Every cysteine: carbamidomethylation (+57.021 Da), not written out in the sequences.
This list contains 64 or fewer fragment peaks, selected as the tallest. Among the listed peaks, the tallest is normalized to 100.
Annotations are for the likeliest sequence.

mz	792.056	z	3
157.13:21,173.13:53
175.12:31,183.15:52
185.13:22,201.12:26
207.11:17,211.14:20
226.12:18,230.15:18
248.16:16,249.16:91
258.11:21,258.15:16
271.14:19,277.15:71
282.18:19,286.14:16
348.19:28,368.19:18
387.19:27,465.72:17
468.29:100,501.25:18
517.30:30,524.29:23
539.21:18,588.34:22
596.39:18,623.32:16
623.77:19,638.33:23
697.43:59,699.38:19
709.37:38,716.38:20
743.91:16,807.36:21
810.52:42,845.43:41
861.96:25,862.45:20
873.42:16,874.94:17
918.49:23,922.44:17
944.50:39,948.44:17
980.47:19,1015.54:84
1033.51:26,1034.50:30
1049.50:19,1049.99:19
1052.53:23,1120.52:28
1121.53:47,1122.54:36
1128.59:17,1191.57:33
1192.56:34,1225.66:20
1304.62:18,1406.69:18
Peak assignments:
258.15: y2-H2O
271.14: b3
282.18: internal PIA
387.19: y3-NH3
517.30: y4
524.29: b6-H3PO4
588.34: y5
638.33: b7-H3PO4
699.38: y6-NH3
709.37: b8-H3PO4
845.43: y7
944.50: y8
1015.54: y9
1052.53: y19++
1225.66: y11
Match: AAQAS[Phospho]LNALNDPIAVEQALQEK - 90%
Modified residues: phosphorylation on S5
Chemical formula: C98H165N28O38P
Explained intensity: 24%
Bond coverage: 7 of 21
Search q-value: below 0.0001
Order not fixed by the main ion series: A1-Q3, A4-D11, P12-I13, E16-Q17, L19-K22
Apparently also in the isolation window: IGILHENFQTLKVEDNFEDIITKPPVR, charge 4, m/z 792.18; its peaks: y1 175.12, y4 468.29, y5 596.39, y6 697.43, y7 810.52

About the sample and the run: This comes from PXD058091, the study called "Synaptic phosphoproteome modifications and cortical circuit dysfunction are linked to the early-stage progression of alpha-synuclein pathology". The specimen is from Mus musculus. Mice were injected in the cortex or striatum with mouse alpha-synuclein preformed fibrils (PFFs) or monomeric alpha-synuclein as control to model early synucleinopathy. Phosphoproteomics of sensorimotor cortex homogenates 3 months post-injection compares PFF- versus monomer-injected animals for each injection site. Recorded for this sample: strain: C57; material: sensorimotor cortex homogenate; treatment: alpha-synuclein preformed fibrils; time: 3 months post-injection; extract: phosphopeptide enrichment (PolyMAC). Peptides were generated by digestion with trypsin. How were the spectra acquired? On Orbitrap Fusion Lumos, using HCD.